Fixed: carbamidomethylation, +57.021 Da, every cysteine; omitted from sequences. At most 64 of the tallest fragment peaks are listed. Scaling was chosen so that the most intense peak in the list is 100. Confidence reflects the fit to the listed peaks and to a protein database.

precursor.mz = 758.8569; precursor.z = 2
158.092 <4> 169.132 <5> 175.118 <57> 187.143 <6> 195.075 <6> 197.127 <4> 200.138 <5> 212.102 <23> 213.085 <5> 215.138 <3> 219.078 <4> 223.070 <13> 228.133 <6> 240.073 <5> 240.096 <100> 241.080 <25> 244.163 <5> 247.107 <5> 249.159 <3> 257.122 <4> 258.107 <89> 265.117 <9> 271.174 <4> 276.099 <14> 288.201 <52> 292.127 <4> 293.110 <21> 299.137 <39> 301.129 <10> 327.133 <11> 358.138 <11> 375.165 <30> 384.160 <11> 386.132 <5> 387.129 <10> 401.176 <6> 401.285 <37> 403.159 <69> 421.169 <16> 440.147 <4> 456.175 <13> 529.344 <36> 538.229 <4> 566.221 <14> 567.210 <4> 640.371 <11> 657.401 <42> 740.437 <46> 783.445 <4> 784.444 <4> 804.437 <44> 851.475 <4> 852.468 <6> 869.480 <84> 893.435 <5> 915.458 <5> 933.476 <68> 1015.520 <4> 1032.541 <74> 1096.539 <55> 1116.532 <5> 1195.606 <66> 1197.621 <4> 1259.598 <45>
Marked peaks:
y1 +R: 175.118
y2 +L: 288.201
y3 +I: 401.285
y4 +Q: 529.344
y5 +Q: 657.401
y6 +M[Oxidation]: 804.437
y7 +E: 933.476
y8 +Y: 1096.539
y9 +Y: 1259.598
b2 +EQ: 258.107
b3 +Y: 421.169
y1-NH3: 158.092
y2-NH3: 271.174
y5-NH3: 640.371
y6-CH4SO: 740.437
y7-CH4SO: 869.480
y7-H2O: 915.458
y8-CH4SO: 1032.541
y9-CH4SO: 1195.606
b2-H2O: 240.096
b2-NH3: 241.080
b3-H2O: 403.159
b4-H2O: 566.221
b4-NH3: 567.210
internal QQ: 257.122
internal YE-CO: 265.117
internal M[Oxidation]Q: 276.099
internal QY: 292.127
internal YE: 293.110
internal YY-CO: 299.137
internal YY: 327.133
internal YEM[Oxidation]: 440.147
internal YYE: 456.175
Sequence: EQYYEM[Oxidation]QQILR
ID confidence: 99%
Calculated mass: 1515.7028 Da
Precursor mass error: -2.3 ppm
Explained intensity: 84%
Bonds covered: 9 of 10
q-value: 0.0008
Stretches of unproven order: E1-Q2

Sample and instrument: Proteins were subjected to digestion with trypsin. What were the spectra measured on? Q Exactive.